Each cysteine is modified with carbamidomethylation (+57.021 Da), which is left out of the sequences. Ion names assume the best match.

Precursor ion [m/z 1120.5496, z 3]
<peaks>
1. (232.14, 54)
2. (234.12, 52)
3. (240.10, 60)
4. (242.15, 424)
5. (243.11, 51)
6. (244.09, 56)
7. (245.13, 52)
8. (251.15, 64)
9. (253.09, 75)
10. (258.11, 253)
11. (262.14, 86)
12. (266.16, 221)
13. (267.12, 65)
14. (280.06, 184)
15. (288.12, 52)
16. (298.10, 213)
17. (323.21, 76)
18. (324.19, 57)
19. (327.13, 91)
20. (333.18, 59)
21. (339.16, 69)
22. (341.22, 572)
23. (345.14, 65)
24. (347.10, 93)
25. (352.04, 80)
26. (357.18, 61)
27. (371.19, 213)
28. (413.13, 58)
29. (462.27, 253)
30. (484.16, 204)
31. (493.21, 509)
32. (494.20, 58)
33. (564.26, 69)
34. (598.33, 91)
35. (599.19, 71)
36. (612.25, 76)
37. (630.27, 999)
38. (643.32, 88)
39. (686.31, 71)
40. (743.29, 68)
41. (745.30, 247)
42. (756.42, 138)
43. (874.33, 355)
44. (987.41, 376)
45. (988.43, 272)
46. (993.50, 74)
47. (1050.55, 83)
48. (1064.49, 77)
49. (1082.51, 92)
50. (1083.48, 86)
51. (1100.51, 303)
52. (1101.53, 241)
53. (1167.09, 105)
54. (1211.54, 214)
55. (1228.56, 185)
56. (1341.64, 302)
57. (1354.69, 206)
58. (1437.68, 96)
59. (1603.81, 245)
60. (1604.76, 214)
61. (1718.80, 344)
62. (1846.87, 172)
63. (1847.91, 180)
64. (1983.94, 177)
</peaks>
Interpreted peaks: 240.10: internal QE-H2O | 242.15: internal IQ | 251.15: internal IH | 253.09: internal DH | 258.11: internal QE | 262.14: y2 | 266.16: internal HK | 298.10: internal HC | 323.21: b3-H2O | 324.19: b3-NH3 | 327.13: internal QES-H2O | 333.18: y3 | 341.22: b3 | 345.14: internal QES | 347.10: internal CAD | 371.19: internal IQE | 484.16: internal DHCA | 493.21: y4 | 598.33: b5 | 612.25: y5-H2O | 630.27: y5 | 745.30: y6 | 874.33: y7 | 987.41: y8 | 1082.51: b10-H2O | 1083.48: b10-NH3 | 1100.51: b10 | 1211.54: y10-NH3 | 1228.56: y10 | 1341.64: y11 | 1437.68: y24-NH3^2 | 1603.81: y13 | 1718.80: y14 | 1846.87: y15 | 1983.94: y16
Potential peptides:
  NIIQESQTDAYIHKDYVLQLLEDHCADK, 0.99
Modified residues: only the fixed ones; Elemental formula: C146H227N39O50S; Precursor mass error: +3.9 ppm; Share of listed intensity explained: 71%; Cleavages seen: 16 of 27; Protein: Asparagine synthetase [glutamine-hydrolyzing] 1 (asnB, P54420); Protein positions: 565-592; Species: Bacillus subtilis; Observed mass: 3358.627 Da; Order taken from the database: N1-I3, Q4-E5, S6-A10, Y11-I12, Y16-V17, Q19-L20, D27-K28

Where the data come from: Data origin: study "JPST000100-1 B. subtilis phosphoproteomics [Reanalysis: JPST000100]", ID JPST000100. Organism of origin: Bacillus subtilis. Recorded for this sample: extract: phosphopeptide enrichment. Proteins were digested with trypsin. Instrument for these spectra: TripleTOF 5600.